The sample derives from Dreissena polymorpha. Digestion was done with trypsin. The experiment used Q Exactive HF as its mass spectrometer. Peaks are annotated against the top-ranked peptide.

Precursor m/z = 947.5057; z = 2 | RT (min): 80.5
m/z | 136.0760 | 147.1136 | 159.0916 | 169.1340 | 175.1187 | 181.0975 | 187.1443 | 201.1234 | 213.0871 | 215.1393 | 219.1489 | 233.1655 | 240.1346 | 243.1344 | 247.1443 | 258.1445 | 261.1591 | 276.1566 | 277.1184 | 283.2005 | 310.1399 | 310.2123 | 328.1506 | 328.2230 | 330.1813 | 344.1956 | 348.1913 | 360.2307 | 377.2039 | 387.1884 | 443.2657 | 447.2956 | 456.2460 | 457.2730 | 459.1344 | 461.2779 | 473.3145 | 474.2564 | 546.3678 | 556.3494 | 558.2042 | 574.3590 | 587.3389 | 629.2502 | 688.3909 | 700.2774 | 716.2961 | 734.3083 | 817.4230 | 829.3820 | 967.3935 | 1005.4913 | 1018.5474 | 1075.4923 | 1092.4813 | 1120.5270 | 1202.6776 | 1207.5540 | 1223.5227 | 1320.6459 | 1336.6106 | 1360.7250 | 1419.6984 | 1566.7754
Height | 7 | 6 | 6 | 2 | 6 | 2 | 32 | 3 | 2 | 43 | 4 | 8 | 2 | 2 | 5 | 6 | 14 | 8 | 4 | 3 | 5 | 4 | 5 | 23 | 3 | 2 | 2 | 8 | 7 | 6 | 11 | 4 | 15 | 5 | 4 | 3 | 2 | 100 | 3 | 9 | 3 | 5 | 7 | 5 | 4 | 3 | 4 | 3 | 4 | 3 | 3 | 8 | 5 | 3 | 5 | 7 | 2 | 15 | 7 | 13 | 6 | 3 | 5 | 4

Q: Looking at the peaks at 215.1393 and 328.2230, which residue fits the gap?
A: Subtraction gives 113.0837, which matches the residue mass of leucine or isoleucine (L/I) (113.0841).

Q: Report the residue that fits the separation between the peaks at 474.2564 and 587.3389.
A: The residue matching the gap of 113.0825 is leucine or isoleucine (L/I), residue mass 113.0841.

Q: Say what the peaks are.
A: y(1) (147.1136); a(2) (187.1443); int LS (201.1234); b(2) (215.1393); int FV-CO (219.1489); int IF-CO (233.1655); int FV (247.1443); y(2)-H2O (258.1445); int IF (261.1591); y(2) (276.1566); int PTE-H2O (310.1399); b(3)-H2O (310.2123); int PTE (328.1506); b(3) (328.2230); int IFV (360.2307); y(3) (377.2039); y(4)-H2O (456.2460); b(4)-H2O (457.2730); int IIFV (473.3145); y(4) (474.2564); a(5) (546.3678); b(5)-H2O (556.3494); b(5) (574.3590); y(5) (587.3389); y(6) (688.3909)

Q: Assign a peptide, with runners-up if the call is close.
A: TIIFVLSDGM(ox)LTIPTEK, 0.90

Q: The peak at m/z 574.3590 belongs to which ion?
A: Assignment for m/z 574.3590: b(5), i.e. the first 5 residues (TIIFV), charge 1+.

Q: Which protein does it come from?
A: Peptidase S1 domain-containing protein (DPMN_149688, A0A9D4FGA7), residues 63 to 79.